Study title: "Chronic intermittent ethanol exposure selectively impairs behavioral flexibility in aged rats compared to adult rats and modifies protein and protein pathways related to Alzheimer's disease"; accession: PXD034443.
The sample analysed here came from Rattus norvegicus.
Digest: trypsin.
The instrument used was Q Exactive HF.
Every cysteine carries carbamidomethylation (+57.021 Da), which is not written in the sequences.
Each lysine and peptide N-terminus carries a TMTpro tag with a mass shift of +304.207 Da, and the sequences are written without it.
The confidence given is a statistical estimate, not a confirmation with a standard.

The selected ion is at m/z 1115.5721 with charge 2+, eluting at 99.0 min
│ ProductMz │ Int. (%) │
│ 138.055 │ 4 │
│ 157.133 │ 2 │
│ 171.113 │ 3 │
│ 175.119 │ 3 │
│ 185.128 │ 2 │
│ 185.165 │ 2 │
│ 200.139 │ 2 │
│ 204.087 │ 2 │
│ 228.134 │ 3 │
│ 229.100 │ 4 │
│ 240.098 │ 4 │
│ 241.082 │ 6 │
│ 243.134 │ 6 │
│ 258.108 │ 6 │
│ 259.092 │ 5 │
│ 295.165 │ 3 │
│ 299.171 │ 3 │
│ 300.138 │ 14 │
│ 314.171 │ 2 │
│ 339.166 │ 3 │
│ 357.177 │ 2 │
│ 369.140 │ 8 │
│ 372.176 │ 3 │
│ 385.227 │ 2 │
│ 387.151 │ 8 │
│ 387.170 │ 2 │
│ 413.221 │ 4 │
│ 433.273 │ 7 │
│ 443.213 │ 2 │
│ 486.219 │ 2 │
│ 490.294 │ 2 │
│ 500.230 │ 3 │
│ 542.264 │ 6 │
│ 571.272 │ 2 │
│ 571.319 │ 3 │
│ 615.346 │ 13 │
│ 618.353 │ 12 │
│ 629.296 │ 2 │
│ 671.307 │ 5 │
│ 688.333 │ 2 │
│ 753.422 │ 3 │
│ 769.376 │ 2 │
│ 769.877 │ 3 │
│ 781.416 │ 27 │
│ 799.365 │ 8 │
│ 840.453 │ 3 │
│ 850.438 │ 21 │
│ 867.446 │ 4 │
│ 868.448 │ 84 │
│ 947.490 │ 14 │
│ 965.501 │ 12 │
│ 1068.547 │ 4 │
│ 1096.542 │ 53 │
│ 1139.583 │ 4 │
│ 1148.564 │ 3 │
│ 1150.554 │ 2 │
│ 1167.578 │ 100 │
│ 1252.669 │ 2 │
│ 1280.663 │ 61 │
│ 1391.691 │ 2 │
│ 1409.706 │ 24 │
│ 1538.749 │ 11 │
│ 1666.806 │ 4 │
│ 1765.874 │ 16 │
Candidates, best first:
#1 QGQYSPMAIEEQVAVIY - very strong, 99%
Mods: only the fixed ones; Theoretical neutral mass: 2229.1312 Da; Backbone bonds with an ion: 14 of 16; Neutral mass: 2229.130 Da; Cleavage: one end was not made by the enzyme
Fragment ions: 295.17: y2, 433.27: b1, 490.29: b2, 618.35: b3, 781.42: b4, 868.45: b5, 965.50: b6, 1096.54: b7, 1167.58: b8, 1280.66: b9, 1409.71: b10, 1538.75: b11, 1666.81: b12, 1765.87: b13, 850.44: b5-18, 947.49: b6-18, 1150.55: b8-17, 1391.69: b10-18, 753.42: a4, 840.45: a5, 1068.55: a7, 1139.58: a8, 1252.67: a9, 157.13: internal AI-28, 171.11: internal VA, 185.13: internal AI, 200.14: internal QV-28, 228.13: internal QV, 229.10: internal PM, 240.10: internal EQ-18, 241.08: internal EE-18, 243.13: internal IE, 258.11: internal EQ, 259.09: internal EE, 299.17: internal QVA, 300.14: internal PMA, 314.17: internal AIE, 339.17: internal EQV-18, 357.18: internal EQV, 369.14: internal EEQ-18, 372.18: internal IEE, 387.15: internal EEQ, 387.17: internal SPMA, 413.22: internal PMAI, 443.21: internal AIEE, 486.22: internal EEQV, 542.26: internal PMAIE, 671.31: internal PMAIEE